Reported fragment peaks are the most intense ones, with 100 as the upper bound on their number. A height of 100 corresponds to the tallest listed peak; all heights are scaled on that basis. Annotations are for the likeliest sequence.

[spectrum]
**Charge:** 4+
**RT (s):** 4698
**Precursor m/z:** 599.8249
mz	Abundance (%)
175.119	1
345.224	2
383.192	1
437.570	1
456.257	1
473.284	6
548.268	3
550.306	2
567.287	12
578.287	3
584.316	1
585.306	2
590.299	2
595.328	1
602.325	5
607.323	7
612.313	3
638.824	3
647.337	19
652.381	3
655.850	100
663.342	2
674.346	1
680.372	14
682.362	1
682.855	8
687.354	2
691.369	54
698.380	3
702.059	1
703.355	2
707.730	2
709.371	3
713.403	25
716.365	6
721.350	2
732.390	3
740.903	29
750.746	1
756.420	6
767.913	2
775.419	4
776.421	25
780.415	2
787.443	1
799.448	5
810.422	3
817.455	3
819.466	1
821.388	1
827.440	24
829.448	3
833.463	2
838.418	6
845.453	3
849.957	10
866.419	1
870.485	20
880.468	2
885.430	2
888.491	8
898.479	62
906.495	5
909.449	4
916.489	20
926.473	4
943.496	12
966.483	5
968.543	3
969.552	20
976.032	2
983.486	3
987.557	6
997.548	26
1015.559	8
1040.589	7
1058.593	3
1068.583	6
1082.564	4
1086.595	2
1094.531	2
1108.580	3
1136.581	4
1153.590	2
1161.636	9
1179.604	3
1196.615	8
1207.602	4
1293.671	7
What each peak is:
  175.119 y(1)
  345.224 y(3)
  473.284 y(4)
  602.325 y(5)
  716.365 y(6)
  829.448 y(7)
  943.496 y(8)
  550.306 y(9)++
  607.323 y(10)++
  655.850 y(11)++
  437.570 y(11)+++
  691.369 y(12)++
  740.903 y(13)++
  776.421 y(14)++
  849.957 y(15)++
  906.495 y(16)++
  713.403 y(19)+++
  756.420 y(20)+++
  698.380 b(6)
  845.453 b(7)
  916.489 b(8)
  1015.559 b(9)
  1086.595 b(10)
  456.257 y(4)-NH3
  584.316 y(5)-H2O
  926.473 y(8)-NH3
  1082.564 y(9)-NH3
  1196.615 y(10)-NH3
  1293.671 y(11)-NH3
  647.337 y(11)-NH3++
  682.362 y(12)-H2O++
  682.855 y(12)-NH3++
  732.390 y(13)-NH3++
  767.913 y(14)-NH3++
  976.032 y(17)-NH3++
  567.287 b(5)-H2O
  680.372 b(6)-H2O
  827.440 b(7)-H2O
  898.479 b(8)-H2O
  997.548 b(9)-H2O
  1068.583 b(10)-H2O
  775.419 b(14)-H2O++
  817.455 a(7)
  888.491 a(8)
  987.557 a(9)
  1058.593 a(10)
  595.328 precursor-H2O++++
  709.371 int(PNRNLN)
Putative IDs:
1. EEGIRLFAVAPNRNLNEQGLR (prob. 99%)
Chemical formula: C103H170N34O32
Theoretical neutral mass: 2395.2720 Da
Explained intensity: 79%
Bond coverage: 17 of 20
Neutral mass: 2395.270 Da
Residues the ladder does not order: G3-R5, G19-L20

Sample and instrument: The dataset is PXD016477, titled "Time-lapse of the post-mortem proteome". The sample material stems from Mus musculus. Experimental condition: strain: CBB6F1; material: mandible (dentary); genotype: wild type; treatment: post-mortem at 21 °C; time: 24 h post-mortem. Proteolytic enzyme: trypsin. Mass spectrometer used: Q Exactive.